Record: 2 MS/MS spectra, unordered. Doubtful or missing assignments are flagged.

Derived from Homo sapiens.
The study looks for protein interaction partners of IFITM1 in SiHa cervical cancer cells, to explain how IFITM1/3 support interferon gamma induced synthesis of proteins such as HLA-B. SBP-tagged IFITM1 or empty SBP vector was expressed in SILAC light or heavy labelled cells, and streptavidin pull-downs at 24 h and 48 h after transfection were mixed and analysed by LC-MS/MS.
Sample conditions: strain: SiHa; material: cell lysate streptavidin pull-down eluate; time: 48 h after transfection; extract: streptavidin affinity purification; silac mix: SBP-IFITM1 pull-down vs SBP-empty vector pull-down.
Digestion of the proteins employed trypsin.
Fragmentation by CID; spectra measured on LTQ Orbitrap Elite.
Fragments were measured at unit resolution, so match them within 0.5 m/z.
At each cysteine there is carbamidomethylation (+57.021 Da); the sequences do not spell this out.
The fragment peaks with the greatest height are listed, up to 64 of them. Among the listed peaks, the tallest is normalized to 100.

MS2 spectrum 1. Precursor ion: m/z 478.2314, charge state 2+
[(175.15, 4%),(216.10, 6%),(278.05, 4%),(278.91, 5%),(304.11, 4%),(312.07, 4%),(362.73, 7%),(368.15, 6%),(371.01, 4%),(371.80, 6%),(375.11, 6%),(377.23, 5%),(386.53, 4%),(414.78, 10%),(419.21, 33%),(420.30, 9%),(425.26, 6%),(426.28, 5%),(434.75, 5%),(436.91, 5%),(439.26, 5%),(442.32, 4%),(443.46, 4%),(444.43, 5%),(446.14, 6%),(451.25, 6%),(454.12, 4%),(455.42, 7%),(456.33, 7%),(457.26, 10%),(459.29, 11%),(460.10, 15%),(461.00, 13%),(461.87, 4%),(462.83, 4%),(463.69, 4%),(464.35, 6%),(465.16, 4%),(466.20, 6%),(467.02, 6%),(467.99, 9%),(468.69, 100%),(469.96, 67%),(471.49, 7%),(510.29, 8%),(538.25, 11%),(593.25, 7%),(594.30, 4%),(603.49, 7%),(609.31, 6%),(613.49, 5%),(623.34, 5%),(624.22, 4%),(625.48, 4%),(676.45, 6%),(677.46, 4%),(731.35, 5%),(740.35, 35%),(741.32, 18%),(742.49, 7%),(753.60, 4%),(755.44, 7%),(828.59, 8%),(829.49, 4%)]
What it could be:
1. FIQM[Oxidation]GSEK - 40%
2. SKFEDMAK - 15%
Another sequence also explains some of the peaks.
Identified fragments, assuming the first: 593.25 b5

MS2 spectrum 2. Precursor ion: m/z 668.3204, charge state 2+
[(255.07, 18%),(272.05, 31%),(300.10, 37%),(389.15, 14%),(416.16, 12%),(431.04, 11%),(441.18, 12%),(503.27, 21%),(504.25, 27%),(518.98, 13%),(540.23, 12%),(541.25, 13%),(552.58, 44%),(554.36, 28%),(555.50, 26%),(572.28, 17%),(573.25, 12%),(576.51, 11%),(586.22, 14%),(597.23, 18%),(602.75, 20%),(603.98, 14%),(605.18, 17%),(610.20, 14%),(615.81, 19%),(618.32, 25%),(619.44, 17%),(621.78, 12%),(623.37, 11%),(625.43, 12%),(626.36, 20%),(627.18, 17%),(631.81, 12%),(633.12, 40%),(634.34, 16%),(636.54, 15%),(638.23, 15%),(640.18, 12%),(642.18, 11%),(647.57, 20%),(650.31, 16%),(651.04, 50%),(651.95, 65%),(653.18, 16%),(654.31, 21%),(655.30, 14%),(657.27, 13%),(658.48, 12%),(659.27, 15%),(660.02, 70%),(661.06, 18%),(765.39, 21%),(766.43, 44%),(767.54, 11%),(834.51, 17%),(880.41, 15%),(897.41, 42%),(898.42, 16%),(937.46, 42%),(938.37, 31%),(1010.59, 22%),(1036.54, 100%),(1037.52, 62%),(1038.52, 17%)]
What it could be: not identified